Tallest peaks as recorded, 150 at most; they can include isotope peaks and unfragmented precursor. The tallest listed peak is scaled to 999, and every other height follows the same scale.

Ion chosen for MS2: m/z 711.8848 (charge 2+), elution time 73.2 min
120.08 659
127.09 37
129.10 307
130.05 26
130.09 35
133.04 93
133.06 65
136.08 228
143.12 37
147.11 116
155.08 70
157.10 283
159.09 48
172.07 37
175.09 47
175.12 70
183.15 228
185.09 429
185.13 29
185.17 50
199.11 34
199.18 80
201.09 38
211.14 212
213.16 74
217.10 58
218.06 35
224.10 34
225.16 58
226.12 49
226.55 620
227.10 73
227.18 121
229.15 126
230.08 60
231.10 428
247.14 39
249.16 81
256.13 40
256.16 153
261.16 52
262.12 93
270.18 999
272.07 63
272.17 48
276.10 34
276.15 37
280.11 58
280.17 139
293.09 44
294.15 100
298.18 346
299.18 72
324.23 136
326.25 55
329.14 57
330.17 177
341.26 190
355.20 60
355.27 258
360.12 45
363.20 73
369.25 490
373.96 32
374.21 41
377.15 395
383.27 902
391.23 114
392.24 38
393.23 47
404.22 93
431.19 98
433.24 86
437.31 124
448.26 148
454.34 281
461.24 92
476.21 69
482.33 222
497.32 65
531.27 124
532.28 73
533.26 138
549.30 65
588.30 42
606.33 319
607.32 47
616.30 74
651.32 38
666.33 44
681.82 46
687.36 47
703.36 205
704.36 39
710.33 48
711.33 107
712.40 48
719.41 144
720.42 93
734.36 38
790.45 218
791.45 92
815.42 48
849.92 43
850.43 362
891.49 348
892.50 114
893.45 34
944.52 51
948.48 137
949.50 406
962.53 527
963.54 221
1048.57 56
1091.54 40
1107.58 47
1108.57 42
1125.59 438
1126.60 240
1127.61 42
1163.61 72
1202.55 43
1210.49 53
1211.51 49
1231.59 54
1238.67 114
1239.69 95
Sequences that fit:
1. SPLYATAIGTGPFK (almost certain)
Monoisotopic mass: 1421.7555 Da
Precursor mass error: -0.3 ppm
Intensity explained: 43%
Bonds covered: 11 of 13
Protein: ABC transporter substrate-binding protein (CBS1_07630, A0ABX5QSV9)
Residues: 245-258
Measured neutral mass: 1421.755 Da
Order taken from the database: S1-P2, P12-F13
Labelled peaks: 270.18 [a3]; 120.08 [imm. F]; 962.53 [y10]; 1125.59 [y11]; 185.09 [b2]; 891.49 [y9]; 298.18 [b3]; 606.33 [y6]; 129.10 [y1-H2O]; 157.10 [a2]; 1126.60 [y11 13C]; 136.08 [imm. Y]; 963.54 [y10 13C]; 790.45 [y8]; 703.36 [precursor-NH3++]; 448.26 [y4]; 719.41 [y7]; 280.17 [b3-H2O]; 147.11 [y1]; 391.23 [y3]; 892.50 [y9 13C]; 1238.67 [y12]; 720.42 [y7 13C]; 791.45 [y8 13C]; 461.24 [b4]; 433.24 [a4]; 299.18 [b3 13C]; 549.30 [y5]; 944.52 [y10-H2O]; 1107.58 [y11-H2O]; 588.30 [y6-H2O]; 1127.61 [y11 13C2]; 1108.57 [y11-NH3]; 374.21 [y3-NH3]; 392.24 [y3 13C]; 130.09 [y1-NH3]

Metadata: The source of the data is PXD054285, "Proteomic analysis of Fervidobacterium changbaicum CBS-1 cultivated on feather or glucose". The biological material was derived from Fervidobacterium changbaicum. Conditions of this sample: strain: CBS-1; genome: CP026721. Protein digestion was performed with trypsin. Run on Orbitrap Exploris 480.